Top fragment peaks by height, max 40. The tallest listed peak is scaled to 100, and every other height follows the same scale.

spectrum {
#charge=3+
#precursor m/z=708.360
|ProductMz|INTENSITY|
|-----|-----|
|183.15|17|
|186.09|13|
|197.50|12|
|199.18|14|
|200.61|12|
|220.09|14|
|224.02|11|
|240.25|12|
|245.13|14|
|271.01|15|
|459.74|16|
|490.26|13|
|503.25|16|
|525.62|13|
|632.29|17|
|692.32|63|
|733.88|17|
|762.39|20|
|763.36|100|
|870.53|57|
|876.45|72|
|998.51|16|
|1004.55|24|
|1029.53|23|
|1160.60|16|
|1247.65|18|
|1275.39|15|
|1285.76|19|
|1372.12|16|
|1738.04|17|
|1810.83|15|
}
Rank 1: FAPIYEEIANVLASDESVR
Confidence: 0.90
Calculated monoisotopic mass: 2122.0582 Da; Cleavages seen: 5 of 18; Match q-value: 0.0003; Protein's organism: Saccharomyces cerevisiae; Order taken from the database: F1-I8, A9-V11, S14-D15, E16-R19
Assignments: y4 490.26; y6 692.32; y7 763.36; y8 876.45; y11 1160.60; int(PIYE) 503.25; int(PIYEE) 632.29

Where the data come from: In terms of species, the sample is from Saccharomyces cerevisiae. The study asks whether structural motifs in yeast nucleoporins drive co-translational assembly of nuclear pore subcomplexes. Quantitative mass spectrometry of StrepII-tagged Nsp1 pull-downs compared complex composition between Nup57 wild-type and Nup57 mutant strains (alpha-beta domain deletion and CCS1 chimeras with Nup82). Experimental condition: material: affinity pull-down eluate. The protease here was trypsin. The instrument was Orbitrap Fusion Lumos. Processing: isotope clusters collapsed and converted to charge 1; other peaks left as measured.